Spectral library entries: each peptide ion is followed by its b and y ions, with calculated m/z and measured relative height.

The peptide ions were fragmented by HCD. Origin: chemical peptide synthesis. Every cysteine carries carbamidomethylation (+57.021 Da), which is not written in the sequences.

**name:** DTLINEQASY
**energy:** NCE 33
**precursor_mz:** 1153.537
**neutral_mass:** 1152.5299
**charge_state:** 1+
# mass|intensity|assignment
182.081|6|y1
217.082|24|b2
269.113|14|y2
330.166|100|b3
340.150|10|y3
443.250|38|b4
468.209|19|y4
557.293|11|b5
686.336|43|b6
711.294|5|y6
814.394|10|b7
885.431|16|b8
972.463|3|b9
END

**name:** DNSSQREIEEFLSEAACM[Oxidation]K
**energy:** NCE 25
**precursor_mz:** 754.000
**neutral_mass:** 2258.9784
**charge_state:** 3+
# mass|intensity|assignment
147.113|9|y1
230.077|7|b2
294.148|6|y2
317.109|2|b3
406.667|6|y7^2+
454.179|27|y3
463.210|10|y8^2+
465.717|3|b8^2+
525.216|35|y4
530.239|12|b9^2+
536.744|6|y9^2+
594.760|65|b10^2+
596.253|40|y5
601.265|2|y10^2+
668.294|65|b11^2+
724.836|28|b12^2+
725.296|40|y6
768.352|18|b13^2+
812.328|100|y7
817.344|3|b7
832.874|4|b14^2+
868.392|9|b15^2+
925.412|27|y8
930.428|16|b8
1015.962|6|y17^2+
1059.470|9|b9
1072.480|7|y9
1188.513|23|b10
1201.523|2|y10
1335.581|12|b11
END

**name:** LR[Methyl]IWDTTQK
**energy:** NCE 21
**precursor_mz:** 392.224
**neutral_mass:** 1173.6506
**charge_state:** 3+
# mass|intensity|assignment
147.113|8|y1
188.613|1|y3^2+
239.137|18|y4^2+
275.171|10|y2
284.208|33|b2
292.189|64|b4^2+
296.650|6|y5^2+
349.703|42|b5^2+
376.219|49|y3
389.690|6|y6^2+
397.292|53|b3
400.227|17|b6^2+
446.232|5|y7^2+
477.267|86|y4
531.291|21|y8^2+
583.371|29|b4
592.294|100|y5
698.398|40|b5
778.373|7|y6
799.446|5|b6
END

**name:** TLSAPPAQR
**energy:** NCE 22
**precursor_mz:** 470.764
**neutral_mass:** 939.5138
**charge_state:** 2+
# mass|intensity|assignment
215.139|51|b2
284.664|24|y5^2+
302.171|10|b3
320.182|1|y6^2+
363.698|4|y7^2+
373.208|7|b4
374.215|1|y3
420.240|2|y8^2+
471.267|14|y4
568.320|67|y5
639.357|13|y6
726.389|100|y7
END

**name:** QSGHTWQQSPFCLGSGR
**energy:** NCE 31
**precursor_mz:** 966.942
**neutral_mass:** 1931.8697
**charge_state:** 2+
# mass|intensity|assignment
175.119|11|y1
232.140|9|y2
319.172|9|y3
376.194|47|y4
410.178|18|b4
489.278|19|y5
511.226|19|b5
649.309|22|y6
697.305|22|b6
796.377|4|y7
825.364|10|b7
830.886|9|y14^2+
859.397|11|y15^2+
893.430|100|y8
980.462|83|y9
1108.520|53|y10
1236.579|58|y11
1422.658|59|y12
1523.706|38|y13
END

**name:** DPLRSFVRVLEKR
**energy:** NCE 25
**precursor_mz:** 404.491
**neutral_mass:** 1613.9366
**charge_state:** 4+
# mass|intensity|assignment
175.119|5|y1
213.087|4|b2
241.640|5|b4^2+
303.214|5|y2
378.565|1|y9^3+
430.598|17|y10^3+
432.257|1|y3
450.293|12|y7^2+
468.293|100|y11^3+
500.644|51|y12^3+
523.827|2|y8^2+
567.343|8|y9^2+
END

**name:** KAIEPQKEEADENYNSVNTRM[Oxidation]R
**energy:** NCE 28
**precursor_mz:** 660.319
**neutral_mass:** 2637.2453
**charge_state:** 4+
# mass|intensity|assignment
200.139|6|b2
313.223|6|b3
442.266|25|b4
462.761|12|b8^2+
527.282|12|b9^2+
578.780|6|y9^2+
620.314|6|b11^2+
635.802|19|y10^2+
657.966|12|y16^3+
667.377|19|b6
700.323|25|y11^2+
733.003|100|y18^3+
757.836|25|y12^2+
776.017|12|y19^3+
793.355|38|y13^2+
813.712|25|y20^3+
837.391|75|y21^3+
857.876|38|y14^2+
922.397|31|y15^2+
986.445|12|y16^2+
1099.001|6|y18^2+
END

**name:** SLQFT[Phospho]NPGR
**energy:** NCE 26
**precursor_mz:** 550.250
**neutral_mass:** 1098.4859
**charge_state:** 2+
# mass|intensity|assignment
175.119|5|y1
201.123|59|b2
232.140|4|y2
329.193|100|y3
443.236|32|y4
450.192|77|y7^2+
476.250|8|b4
506.734|14|y8^2+
624.250|19|y5
771.307|63|b6
899.377|21|y7
END

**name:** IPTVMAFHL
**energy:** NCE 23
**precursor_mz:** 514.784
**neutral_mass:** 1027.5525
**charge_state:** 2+
# mass|intensity|assignment
132.102|7|y1
211.144|11|b2
312.192|4|b3
449.236|11|b8^2+
458.241|100|y8^2+
487.266|3|y4
618.307|11|y5
717.375|9|y6
818.423|19|y7
915.476|13|y8
END

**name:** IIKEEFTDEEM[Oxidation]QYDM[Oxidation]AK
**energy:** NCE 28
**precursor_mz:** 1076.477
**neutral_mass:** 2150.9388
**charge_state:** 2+
# mass|intensity|assignment
147.113|7|y1
218.150|13|y2
227.175|27|b2
355.270|16|b3
365.185|44|y3
480.212|38|y4
484.313|65|b4
613.356|45|b5
643.276|27|y5
760.424|29|b6
771.334|16|y6
861.472|15|b7
894.388|4|b14^2+
918.370|24|y7
963.393|100|y15^2+
967.905|4|b15^2+
976.499|24|b8
1019.935|20|y16^2+
1047.412|20|y8
1105.541|15|b9
1176.455|29|y9
1234.584|11|b10
1291.482|24|y10
1381.619|4|b11
1392.529|40|y11
1509.678|5|b12
1539.598|40|y12
1668.640|24|y13
1672.741|5|b13
1787.768|7|b14
1797.683|31|y14
1925.778|5|y15
END

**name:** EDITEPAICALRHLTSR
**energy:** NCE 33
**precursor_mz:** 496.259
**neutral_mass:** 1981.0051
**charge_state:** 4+
# mass|intensity|assignment
175.119|6|y1
205.119|3|y5^3+
245.077|10|b2
358.161|3|b3
363.199|4|y3
371.870|3|y9^3+
385.225|5|y6^2+
409.564|2|y10^3+
433.243|3|y11^3+
441.767|4|y7^2+
465.594|73|y12^3+
476.283|4|y4
477.286|16|y8^2+
557.301|71|y9^2+
588.251|3|b5
613.342|7|y5
613.843|54|y10^2+
649.362|55|y11^2+
697.888|100|y12^2+
762.409|8|y13^2+
812.933|10|y14^2+
END

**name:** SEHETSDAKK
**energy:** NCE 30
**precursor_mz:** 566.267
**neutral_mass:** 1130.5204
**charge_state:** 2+
# mass|intensity|assignment
147.113|48|y1
217.082|10|b2
275.208|3|y2
336.135|11|b6^2+
346.245|20|y3
354.141|21|b3
458.230|100|y8^2+
483.183|21|b4
522.751|6|y9^2+
584.231|9|b5
649.352|19|y6
778.394|33|y7
786.290|15|b7
857.327|17|b8
915.453|16|y8
985.422|4|b9
END